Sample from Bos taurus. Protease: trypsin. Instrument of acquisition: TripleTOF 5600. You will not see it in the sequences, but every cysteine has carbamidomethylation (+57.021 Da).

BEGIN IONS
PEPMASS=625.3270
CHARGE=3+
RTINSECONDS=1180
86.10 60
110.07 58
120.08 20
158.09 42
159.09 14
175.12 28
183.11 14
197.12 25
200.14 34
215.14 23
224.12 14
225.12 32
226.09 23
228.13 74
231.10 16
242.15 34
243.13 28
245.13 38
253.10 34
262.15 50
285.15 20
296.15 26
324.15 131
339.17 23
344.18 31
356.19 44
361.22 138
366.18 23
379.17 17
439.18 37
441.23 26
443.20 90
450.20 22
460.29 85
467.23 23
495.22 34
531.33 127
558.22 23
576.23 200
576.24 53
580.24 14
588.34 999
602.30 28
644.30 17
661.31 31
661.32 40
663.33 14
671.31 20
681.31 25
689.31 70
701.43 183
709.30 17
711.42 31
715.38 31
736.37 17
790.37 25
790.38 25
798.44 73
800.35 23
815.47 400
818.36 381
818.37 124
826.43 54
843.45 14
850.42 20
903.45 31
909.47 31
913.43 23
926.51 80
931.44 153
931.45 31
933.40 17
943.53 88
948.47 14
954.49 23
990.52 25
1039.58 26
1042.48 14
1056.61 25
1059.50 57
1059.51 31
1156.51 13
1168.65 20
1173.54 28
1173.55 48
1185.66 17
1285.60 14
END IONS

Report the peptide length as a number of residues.
A total of 16 residues.

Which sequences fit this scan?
{"HWHDIELQNLGAVVSR": "confident, 99%"}

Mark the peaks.
175.12 [y1 +R]; 262.15 [y2 +S]; 361.22 [y3 +V]; 460.29 [y4 +V]; 531.33 [y5 +A]; 588.34 [y6 +G]; 701.43 [y7 +L]; 815.47 [y8 +N]; 943.53 [y9 +Q]; 1056.61 [y10 +L]; 1185.66 [y11 +E]; 324.15 [b2 +HW]; 576.23 [b4 +HD]; 689.31 [b5 +I]; 818.36 [b6 +E]; 931.44 [b7 +L]; 1059.50 [b8 +Q]; 1173.54 [b9 +N]; 158.09 [y1-NH3]; 245.13 [y2-NH3]; 798.44 [y8-NH3]; 926.51 [y9-NH3]; 1039.58 [y10-NH3]; 1168.65 [y11-NH3]; 443.20 [b3-H2O]; 558.22 [b4-H2O]; 671.31 [b5-H2O]; 800.35 [b6-H2O]; 913.43 [b7-H2O]; 1042.48 [b8-NH3]; 1156.51 [b9-NH3]; 663.33 [b11-H2O^2+]; 296.15 [a2]; 661.32 [a5]; 903.45 [a7]; 200.14 [internal-NL-CO]; 228.13 [internal-NL]; 242.15 [internal-LQ]; 356.19 [internal-LQN]; 495.22 [internal-HDIE]; 86.10 [immonium L/I]; 110.07 [immonium H]; 159.09 [immonium W]